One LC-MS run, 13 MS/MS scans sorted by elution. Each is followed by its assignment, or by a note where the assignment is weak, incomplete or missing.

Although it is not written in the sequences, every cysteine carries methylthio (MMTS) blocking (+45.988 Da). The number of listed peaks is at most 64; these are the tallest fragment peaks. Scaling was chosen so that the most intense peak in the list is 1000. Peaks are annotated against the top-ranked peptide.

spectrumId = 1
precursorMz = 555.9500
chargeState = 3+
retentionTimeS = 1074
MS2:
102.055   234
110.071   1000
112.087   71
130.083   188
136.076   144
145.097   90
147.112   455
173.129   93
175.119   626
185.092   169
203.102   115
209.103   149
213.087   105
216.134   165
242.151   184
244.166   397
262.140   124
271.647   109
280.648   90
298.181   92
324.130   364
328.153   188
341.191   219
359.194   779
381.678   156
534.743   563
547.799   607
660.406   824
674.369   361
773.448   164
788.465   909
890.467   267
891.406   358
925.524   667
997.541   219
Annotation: 147.112 -> y1 +K, 262.140 -> y2 +D, 359.194 -> y3 +P, 674.369 -> y6 +TTL, 773.448 -> y7 +V, 209.103 -> b2 +HA, 280.648 -> b5^2+ +HLT, 381.678 -> b7^2+ +DS, 891.406 -> b8 +E, 328.153 -> b3-H2O, 271.647 -> b5-H2O^2+, 102.055 -> Imm-E, 110.071 -> Imm-H
Ranked matches:
1. HAHLTDSEVTTLPDK as its M+2 isotope [firm, 99%]
Modifications: none | Formula: C71H114N20O26 | Backbone bonds with an ion: 8 of 14 | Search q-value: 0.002

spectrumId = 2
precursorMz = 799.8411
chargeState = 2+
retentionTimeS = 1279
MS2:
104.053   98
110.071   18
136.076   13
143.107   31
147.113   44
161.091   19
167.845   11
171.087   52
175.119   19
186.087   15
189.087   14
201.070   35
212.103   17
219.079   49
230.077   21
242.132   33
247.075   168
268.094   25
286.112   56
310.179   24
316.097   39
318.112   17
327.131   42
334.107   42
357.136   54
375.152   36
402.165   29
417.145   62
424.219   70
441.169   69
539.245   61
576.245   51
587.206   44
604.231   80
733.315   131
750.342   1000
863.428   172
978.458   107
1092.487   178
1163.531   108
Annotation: 147.113 -> y1 +K, 310.179 -> y2 +Y, 424.219 -> y3 +N, 539.245 -> y4 +D, 750.342 -> y6 +PN, 863.428 -> y7 +I, 978.458 -> y8 +D, 1092.487 -> y9 +N, 1163.531 -> y10 +A, 247.075 -> b2 +MD, 334.107 -> b3 +S, 733.315 -> y6-NH3, 316.097 -> b3-H2O, 417.145 -> b4-H2O, 219.079 -> a2, 161.091 -> int. ST-CO, 186.087 -> int. AN, 189.087 -> int. ST, 212.103 -> int. PN, 230.077 -> int. ND, 327.131 -> int. PND, 375.152 -> int. DSTA, 402.165 -> int. TAND, 104.053 -> Imm-M, 136.076 -> Imm-Y
Ranked matches:
1. MDSTANDIPNDNYK as its M+1 isotope [firm, 99%]
Modifications: none | Formula: C65H100N18O27S | Backbone bonds with an ion: 11 of 13 | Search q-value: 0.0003

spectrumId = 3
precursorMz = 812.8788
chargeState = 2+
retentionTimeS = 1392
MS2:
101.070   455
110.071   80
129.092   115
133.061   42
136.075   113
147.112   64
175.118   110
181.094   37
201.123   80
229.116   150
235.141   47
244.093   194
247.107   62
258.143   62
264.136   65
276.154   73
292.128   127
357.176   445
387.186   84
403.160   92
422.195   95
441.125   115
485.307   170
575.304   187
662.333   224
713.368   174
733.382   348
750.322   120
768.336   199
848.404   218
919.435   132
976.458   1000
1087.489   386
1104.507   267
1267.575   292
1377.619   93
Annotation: 147.112 -> y1 +K, 276.154 -> y2 +E, 575.304 -> y5 +GLE, 662.333 -> y6 +S, 733.382 -> y7 +A, 848.404 -> y8 +D, 919.435 -> y9 +A, 976.458 -> y10 +G, 1104.507 -> y11 +Q, 1267.575 -> y12 +Y, 229.116 -> b2 +ID, 357.176 -> b3 +Q, 258.143 -> y2-H2O, 387.186 -> y3-H2O, 1087.489 -> y11-NH3, 1377.619 -> y13-H2O, 201.123 -> a2, 244.093 -> int. DQ, 292.128 -> int. QY, 101.070 -> Imm-Q, 136.075 -> Imm-Y
Ranked matches:
1. IDQYQGADASGLEEK as its M+1 isotope [firm, 99%]
Modifications: none | Formula: C68H106N18O28 | Backbone bonds with an ion: 11 of 14 | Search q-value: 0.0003

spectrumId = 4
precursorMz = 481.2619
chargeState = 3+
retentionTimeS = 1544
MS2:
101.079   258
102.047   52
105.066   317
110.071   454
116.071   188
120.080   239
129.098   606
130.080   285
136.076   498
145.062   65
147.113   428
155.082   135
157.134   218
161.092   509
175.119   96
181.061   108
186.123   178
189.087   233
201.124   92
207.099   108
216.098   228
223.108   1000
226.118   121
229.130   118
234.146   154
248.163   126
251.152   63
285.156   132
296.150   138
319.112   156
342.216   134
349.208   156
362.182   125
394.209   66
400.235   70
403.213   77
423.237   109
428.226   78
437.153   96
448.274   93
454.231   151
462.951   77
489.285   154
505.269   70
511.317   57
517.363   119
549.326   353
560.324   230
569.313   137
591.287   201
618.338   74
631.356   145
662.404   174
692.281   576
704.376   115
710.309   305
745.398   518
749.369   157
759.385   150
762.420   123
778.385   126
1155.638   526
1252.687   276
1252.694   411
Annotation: 147.113 -> y1 +K, 248.163 -> y2 +T, 349.208 -> y3 +T, 448.274 -> y4 +V, 549.326 -> y5 +T, 662.404 -> y6 +I, 400.235 -> y7^2+ +H, 1155.638 -> y11, 1252.687 -> y12 +P, 189.087 -> b2 +TS, 116.071 -> y2-NH3^2+, 569.313 -> y11-H2O^2+, 618.338 -> y12-NH3^2+, 161.092 -> a2, 226.118 -> int. PGA, 454.231 -> int. PGALD, 591.287 -> int. PGALDH, 110.071 -> Imm-H
Ranked matches:
1. TSPGALDHITVTTK as its M+1 isotope [firm, 99%]
Modifications: none | Formula: C62H105N17O22 | Backbone bonds with an ion: 9 of 13 | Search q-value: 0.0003

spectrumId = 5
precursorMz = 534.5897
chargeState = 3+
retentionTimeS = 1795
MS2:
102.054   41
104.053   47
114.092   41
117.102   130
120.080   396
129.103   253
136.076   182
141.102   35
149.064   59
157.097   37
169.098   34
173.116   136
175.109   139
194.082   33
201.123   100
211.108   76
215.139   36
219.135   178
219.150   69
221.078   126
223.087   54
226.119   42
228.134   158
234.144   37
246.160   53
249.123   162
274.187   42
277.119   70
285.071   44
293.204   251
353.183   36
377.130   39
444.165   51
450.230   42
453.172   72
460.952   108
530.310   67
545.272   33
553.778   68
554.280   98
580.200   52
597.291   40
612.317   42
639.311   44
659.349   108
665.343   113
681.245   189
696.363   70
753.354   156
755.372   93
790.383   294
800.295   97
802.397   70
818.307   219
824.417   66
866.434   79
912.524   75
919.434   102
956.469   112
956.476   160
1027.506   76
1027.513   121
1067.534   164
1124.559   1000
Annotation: 665.343 -> y5, 802.397 -> y6 +H, 450.230 -> y7^2+ +P, 956.469 -> y8 +G, 1027.506 -> y9 +A, 1124.559 -> y10 +P, 612.317 -> y11^2+ +V, 228.134 -> b2 +VQ, 377.130 -> b3 +C, 553.778 -> y10-H2O^2+, 211.108 -> b2-NH3, 226.119 -> int. PAG, 120.080 -> Imm-F, 554.280 -> y10-H2O^2+ isotope
Ranked matches:
1. VQCVPAGPHTFQNR as its M+2 isotope [firm, 99%]
Modifications: only the fixed ones | Formula: C68H106N22O19S2 | Backbone bonds with an ion: 8 of 13 | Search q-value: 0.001

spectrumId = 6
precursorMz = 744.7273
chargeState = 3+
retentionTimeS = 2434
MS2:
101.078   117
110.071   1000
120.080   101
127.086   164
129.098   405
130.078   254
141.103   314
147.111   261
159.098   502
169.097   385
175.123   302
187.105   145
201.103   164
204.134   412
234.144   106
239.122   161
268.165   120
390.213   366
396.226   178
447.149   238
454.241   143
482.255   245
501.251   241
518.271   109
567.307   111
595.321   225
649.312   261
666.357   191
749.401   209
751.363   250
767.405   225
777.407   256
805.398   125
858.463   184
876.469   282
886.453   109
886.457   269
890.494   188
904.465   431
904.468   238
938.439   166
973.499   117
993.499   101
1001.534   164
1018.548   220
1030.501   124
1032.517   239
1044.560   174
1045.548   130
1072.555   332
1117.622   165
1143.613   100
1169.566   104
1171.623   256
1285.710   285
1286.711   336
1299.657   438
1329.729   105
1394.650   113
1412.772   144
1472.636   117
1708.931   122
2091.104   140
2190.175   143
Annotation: none
Ranked matches: unidentified

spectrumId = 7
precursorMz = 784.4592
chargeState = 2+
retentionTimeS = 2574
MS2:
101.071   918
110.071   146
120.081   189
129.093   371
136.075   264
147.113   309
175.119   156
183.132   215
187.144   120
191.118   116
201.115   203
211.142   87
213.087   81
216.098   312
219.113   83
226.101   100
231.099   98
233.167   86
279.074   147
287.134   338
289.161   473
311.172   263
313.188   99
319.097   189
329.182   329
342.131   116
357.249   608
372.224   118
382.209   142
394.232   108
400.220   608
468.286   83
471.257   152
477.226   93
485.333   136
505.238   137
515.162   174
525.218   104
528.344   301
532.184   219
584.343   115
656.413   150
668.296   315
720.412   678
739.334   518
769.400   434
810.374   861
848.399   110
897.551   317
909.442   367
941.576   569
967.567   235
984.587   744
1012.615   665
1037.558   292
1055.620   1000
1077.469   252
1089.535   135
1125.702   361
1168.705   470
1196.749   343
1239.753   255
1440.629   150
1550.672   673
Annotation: 147.113 -> y1 +K, 357.249 -> y3 +PI, 528.344 -> y4 +K[Carbamyl], 656.413 -> y5 +Q, 897.551 -> y7 +QL, 984.587 -> y8 +S, 1055.620 -> y9 +A, 1168.705 -> y10 +L, 1239.753 -> y11 +A, 329.182 -> b3 +LSQ, 400.220 -> b4 +A, 584.343 -> b6 +LA, 967.567 -> y8-NH3, 311.172 -> b3-H2O, 382.209 -> b4-H2O, 372.224 -> a4, 287.134 -> int. SQA, 313.188 -> int. QAL, 101.071 -> Imm-Q
Ranked matches:
1. LSQALASQLQK[Carbamyl]PIK [good, 90%]
Modifications: carbamylation on K11 | Formula: C69H122N20O21 | Backbone bonds with an ion: 9 of 13 | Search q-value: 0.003

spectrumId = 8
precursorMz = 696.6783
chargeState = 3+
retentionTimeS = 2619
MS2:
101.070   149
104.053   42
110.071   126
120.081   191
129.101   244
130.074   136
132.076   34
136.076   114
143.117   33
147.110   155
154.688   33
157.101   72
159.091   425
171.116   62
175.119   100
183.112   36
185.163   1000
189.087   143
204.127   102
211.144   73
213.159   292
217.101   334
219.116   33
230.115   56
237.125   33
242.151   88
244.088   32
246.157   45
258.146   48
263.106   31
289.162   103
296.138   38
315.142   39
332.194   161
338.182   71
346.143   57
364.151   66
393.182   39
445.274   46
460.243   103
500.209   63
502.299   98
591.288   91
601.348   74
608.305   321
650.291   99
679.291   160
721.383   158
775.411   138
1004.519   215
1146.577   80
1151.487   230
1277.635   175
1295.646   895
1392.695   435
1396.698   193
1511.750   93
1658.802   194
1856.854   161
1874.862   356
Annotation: 147.110 -> y1 +K, 332.194 -> y3 +GQ, 445.274 -> y4 +L, 502.299 -> y5 +G, 775.411 -> y7 +SW, 1004.519 -> y9 +TQ, 1295.646 -> y12 +PGH, 1396.698 -> y13 +T, 1658.802 -> y15 +FD, 1874.862 -> y17 +SE, 213.159 -> b2 +VI, 129.101 -> y1-H2O, 258.146 -> y2-NH3, 591.288 -> y11-NH3^2+, 1277.635 -> y12-H2O, 1856.854 -> y17-H2O, 185.163 -> a2, 230.115 -> int. TQ, 296.138 -> int. GHT, 346.143 -> int. SEF-H2O, 364.151 -> int. SEF, 101.070 -> Imm-Q, 110.071 -> Imm-H, 120.081 -> Imm-F, 159.091 -> Imm-W
Ranked matches:
1. VISEFDTPGHTQSWGLGQK as its M+1 isotope [firm, 99%]
Modifications: none | Formula: C93H139N25O30 | Backbone bonds with an ion: 10 of 18 | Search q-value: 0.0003

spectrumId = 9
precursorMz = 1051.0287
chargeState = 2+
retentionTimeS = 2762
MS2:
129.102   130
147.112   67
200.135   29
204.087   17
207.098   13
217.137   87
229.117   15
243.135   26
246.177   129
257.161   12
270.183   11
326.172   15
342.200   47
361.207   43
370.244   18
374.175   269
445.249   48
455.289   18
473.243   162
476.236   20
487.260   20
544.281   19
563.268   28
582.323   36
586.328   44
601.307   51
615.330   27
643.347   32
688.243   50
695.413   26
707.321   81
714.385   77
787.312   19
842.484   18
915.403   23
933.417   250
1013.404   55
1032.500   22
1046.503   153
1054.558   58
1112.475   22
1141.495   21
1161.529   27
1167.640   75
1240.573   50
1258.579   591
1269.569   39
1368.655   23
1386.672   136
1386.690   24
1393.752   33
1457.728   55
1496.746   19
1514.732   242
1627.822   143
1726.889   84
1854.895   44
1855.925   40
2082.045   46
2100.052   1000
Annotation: 147.112 -> y1 +K, 361.207 -> y3 +DV, 476.236 -> y4 +D, 563.268 -> y5 +S, 707.321 -> y7 +GS, 933.417 -> y9 +PE, 1046.503 -> y10 +L, 1161.529 -> y11 +D, 1258.579 -> y12 +P, 1386.672 -> y13 +K, 1457.728 -> y14 +A, 1514.732 -> y15 +G, 1627.822 -> y16 +L, 1726.889 -> y17 +V, 1855.925 -> y18 +E, 374.175 -> b3 +MLE, 473.243 -> b4 +V, 586.328 -> b5 +L, 643.347 -> b6 +G, 714.385 -> b7 +A, 842.484 -> b8 +K, 1054.558 -> b10 +PD, 1167.640 -> b11 +L, 1393.752 -> b13 +PE, 1854.895 -> b18, 129.102 -> y1-H2O, 915.403 -> y9-H2O, 1240.573 -> y12-H2O, 1368.655 -> y13-H2O, 217.137 -> a2, 445.249 -> a4, 2100.052 -> precursor, 229.117 -> int. EV, 243.135 -> int. LE, 257.161 -> int. GAK, 270.183 -> int. VLG, 326.172 -> int. PDL, 342.200 -> int. LEV, 370.244 -> int. LGAK, 455.289 -> int. LEVL
Ranked matches:
1. MLEVLGAKPDLPEGSSDDVK as its M+1 isotope [firm, 99%]
Modifications: none | Formula: C90H150N22O33S | Backbone bonds with an ion: 16 of 19 | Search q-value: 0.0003

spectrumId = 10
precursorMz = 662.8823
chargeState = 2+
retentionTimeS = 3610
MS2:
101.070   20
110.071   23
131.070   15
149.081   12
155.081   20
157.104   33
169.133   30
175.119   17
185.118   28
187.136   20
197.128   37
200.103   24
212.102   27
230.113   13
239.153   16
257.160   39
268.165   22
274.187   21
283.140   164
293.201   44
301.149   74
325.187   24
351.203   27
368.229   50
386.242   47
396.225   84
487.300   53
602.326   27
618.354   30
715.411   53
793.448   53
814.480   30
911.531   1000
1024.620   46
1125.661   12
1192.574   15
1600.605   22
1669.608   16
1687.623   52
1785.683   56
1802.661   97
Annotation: 175.119 -> y1 +R, 487.300 -> y4 +LAQ, 602.326 -> y5 +D, 715.411 -> y6 +L, 814.480 -> y7 +V, 911.531 -> y8 +P, 1024.620 -> y9 +I, 1125.661 -> y10 +T, 200.103 -> b3 +AAG, 301.149 -> b4 +T, 618.354 -> y12-H2O^2+, 283.140 -> b4-H2O, 396.225 -> b5-H2O, 169.133 -> int. PV-CO, 197.128 -> int. PV, 212.102 -> int. AGT-H2O, 230.113 -> int. AGT, 101.070 -> Imm-Q
Ranked matches:
1. AAGTIPVLDLAQR [fair, 80%]
2. AGATLPVLDLAQR [speculative, 5%]
3. something else [speculative, 15%]
The fragments do not clearly separate these candidates.

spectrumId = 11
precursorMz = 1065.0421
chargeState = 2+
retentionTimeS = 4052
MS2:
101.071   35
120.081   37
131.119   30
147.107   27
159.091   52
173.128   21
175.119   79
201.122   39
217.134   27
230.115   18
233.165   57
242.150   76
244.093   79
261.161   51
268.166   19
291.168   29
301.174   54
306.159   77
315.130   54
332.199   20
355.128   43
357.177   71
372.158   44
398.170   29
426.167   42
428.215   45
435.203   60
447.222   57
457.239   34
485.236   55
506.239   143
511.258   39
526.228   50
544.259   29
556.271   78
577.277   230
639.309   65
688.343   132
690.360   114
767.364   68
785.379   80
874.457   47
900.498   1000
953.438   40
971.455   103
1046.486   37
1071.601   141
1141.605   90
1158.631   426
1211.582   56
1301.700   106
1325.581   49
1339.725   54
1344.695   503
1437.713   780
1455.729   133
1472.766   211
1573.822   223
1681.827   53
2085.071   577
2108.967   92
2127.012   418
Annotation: 175.119 -> y1 +R, 306.159 -> y2 +M, 435.203 -> y3 +E, 506.239 -> y4 +A, 577.277 -> y5 +A, 690.360 -> y6 +L, 900.498 -> y8 +PL, 1071.601 -> y9 +K[Carbamyl], 1158.631 -> y10 +S, 1472.766 -> y12 +QW, 1573.822 -> y13 +T, 242.150 -> b2 +LQ, 357.177 -> b3 +D, 485.236 -> b5 +GA, 556.271 -> b6 +A, 785.379 -> b8 +TQ, 971.455 -> b9 +W, 1141.605 -> y10-NH3, 639.309 -> b7-H2O, 767.364 -> b8-H2O, 1211.582 -> b11-H2O, 457.239 -> a5, 230.115 -> int. TQ, 244.093 -> int. QD, 315.130 -> int. DGAA, 101.071 -> Imm-Q, 159.091 -> Imm-W
Ranked matches:
1. LQDGAATQWSK[Carbamyl]PLLAAEMR [good, 90%]
Modifications: carbamylation on K11 | Formula: C92H149N27O29S | Backbone bonds with an ion: 15 of 18 | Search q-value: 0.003

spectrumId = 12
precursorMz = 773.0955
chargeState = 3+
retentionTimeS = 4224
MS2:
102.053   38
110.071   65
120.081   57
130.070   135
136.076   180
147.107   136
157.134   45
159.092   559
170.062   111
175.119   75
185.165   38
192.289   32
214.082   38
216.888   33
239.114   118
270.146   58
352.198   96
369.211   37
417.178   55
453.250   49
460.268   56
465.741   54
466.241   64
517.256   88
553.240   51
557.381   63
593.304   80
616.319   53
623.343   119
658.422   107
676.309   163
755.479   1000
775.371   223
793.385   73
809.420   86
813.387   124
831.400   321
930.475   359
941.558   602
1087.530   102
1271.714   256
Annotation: 175.119 -> y1 +R, 557.381 -> y5, 658.422 -> y6 +T, 755.479 -> y7 +P, 941.558 -> y8 +W, 1271.714 -> y12, 239.114 -> b2 +TH, 352.198 -> b3 +I, 453.250 -> b4 +T, 616.319 -> b5 +Y, 831.400 -> b7 +TN, 930.475 -> b8 +V, 465.741 -> b8^2+, 813.387 -> b7-H2O, 270.146 -> int. PTA, 110.071 -> Imm-H, 136.076 -> Imm-Y, 159.092 -> Imm-W, 466.241 -> b8^2+ isotope
Ranked matches:
1. THITYTNVLSSGVWPTAVIVR as its M+3 isotope [firm, 99%]
Modifications: none | Formula: C106H168N28O30 | Backbone bonds with an ion: 12 of 20 | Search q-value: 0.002

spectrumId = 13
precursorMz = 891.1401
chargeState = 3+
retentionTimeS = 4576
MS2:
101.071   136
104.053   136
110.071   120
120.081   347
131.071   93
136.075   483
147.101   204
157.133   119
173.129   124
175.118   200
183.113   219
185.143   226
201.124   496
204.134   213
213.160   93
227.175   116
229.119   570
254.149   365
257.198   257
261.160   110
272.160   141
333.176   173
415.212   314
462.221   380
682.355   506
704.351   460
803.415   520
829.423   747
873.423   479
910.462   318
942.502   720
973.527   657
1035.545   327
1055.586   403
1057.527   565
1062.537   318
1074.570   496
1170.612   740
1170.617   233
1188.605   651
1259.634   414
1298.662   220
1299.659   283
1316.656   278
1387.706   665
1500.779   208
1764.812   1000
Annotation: 204.134 -> y2 +GK, 333.176 -> y3 +E, 462.221 -> y4 +E, 704.351 -> y6 +EI, 803.415 -> y7 +V, 973.527 -> y9 +GL, 1074.570 -> y10 +T, 1188.605 -> y11 +N, 1316.656 -> y12 +Q, 1387.706 -> y13 +A, 1500.779 -> y14 +I, 229.119 -> b2 +VE, 910.462 -> b9, 1057.527 -> b10 +F, 1170.617 -> b11 +I, 1170.612 -> y11-H2O, 1298.662 -> y12-H2O, 1299.659 -> y12-NH3, 201.124 -> a2, 213.160 -> int. LV, 227.175 -> int. II, 254.149 -> int. TGL-H2O, 261.160 -> int. FI, 272.160 -> int. TGL, 101.071 -> Imm-Q, 120.081 -> Imm-F
Ranked matches:
1. VEPGKDNVAFIIAQNTGLVEIEEGK as its M+1 isotope [firm, 99%]
Modifications: none | Formula: C118H192N30O40 | Backbone bonds with an ion: 14 of 24 | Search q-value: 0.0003

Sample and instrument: Sample from Acipenser baerii. Cleavage enzyme: trypsin. Instrument used: Orbitrap Exploris 480.